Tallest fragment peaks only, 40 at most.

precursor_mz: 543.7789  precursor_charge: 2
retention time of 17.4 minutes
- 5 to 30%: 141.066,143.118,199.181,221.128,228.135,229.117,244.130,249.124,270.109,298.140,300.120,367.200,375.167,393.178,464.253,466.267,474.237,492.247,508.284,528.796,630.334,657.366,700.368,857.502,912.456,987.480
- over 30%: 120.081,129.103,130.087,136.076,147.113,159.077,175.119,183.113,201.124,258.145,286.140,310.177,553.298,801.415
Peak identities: y_1 = 147.113, y_2 = 310.177, y_4 = 466.267, y_5 = 553.298, y_6 = 700.368, y_7 = 801.415, y_8 = 987.480, b_2 = 286.140, y_1-H2O = 129.103, y_1-NH3 = 130.087, a_2 = 258.145, internal TF-CO = 221.128, internal SGV = 244.130, internal TF = 249.124, internal TFSG = 393.178, F immonium = 120.081, Y immonium = 136.076
Proposed peptide: VE(cam)TFSGVYK (confidence 75%); else (cam)-VETFSGVYK (confidence 15%)
Too few site-determining ions to place the modification firmly.
From protein: Small ribosomal subunit protein eS7 (RPS7, P62081); Location: 170-178; Species: Homo sapiens

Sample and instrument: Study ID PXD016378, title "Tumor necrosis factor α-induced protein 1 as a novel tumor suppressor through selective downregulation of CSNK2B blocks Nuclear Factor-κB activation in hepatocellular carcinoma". The sample was sourced from Homo sapiens. Experimental condition: strain: MHCC97H; material: cells; genotype: overexpression of Myc-tagged TNFAIP1; treatment: anti-Myc co-immunoprecipitation; extract: anti-Myc pull-down, in-gel tryptic digest. The proteins had been digested by trypsin. Instrument used: Q Exactive HF-X. Fragmentation used: HCD.